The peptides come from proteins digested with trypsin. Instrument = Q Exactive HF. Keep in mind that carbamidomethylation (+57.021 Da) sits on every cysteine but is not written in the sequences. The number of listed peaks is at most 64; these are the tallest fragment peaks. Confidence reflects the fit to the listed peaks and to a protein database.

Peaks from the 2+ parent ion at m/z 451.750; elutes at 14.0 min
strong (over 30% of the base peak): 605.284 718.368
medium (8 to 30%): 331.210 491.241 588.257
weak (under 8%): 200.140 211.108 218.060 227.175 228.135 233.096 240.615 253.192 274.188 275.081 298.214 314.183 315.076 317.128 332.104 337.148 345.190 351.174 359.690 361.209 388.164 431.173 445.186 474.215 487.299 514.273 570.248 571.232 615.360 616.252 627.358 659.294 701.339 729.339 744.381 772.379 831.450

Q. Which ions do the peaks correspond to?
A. 274.188 = y2; 331.210 = y3; 491.241 = y4; 605.284 = y5; 718.368 = y6; 359.690 = y6++; 831.450 = y7; 298.214 = b3; 314.183 = y3-NH3; 474.215 = y4-NH3; 588.257 = y5-NH3; 701.339 = y6-NH3; 351.174 = y6-NH3++; 200.140 = internal LN-CO; 218.060 = internal CG; 227.175 = internal LL; 228.135 = internal LN; 275.081 = internal NC; 317.128 = internal CGV; 332.104 = internal NCG; 388.164 = internal LNC; 431.173 = internal NCGV; 445.186 = internal LNCG

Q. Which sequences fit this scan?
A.
1. ALLNCGVR (99%)

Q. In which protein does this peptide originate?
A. Peptidoglycan-recognition protein (LOC113519541, A0ABM3MX55), residues 140 to 147 (not unique: other genes encoding it, 1).

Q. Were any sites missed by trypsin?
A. The peptide contains none.

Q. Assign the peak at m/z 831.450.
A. The ion observed at m/z 831.450 is y7. It represents the last 7 residues (LLNCGVR), charge 1+.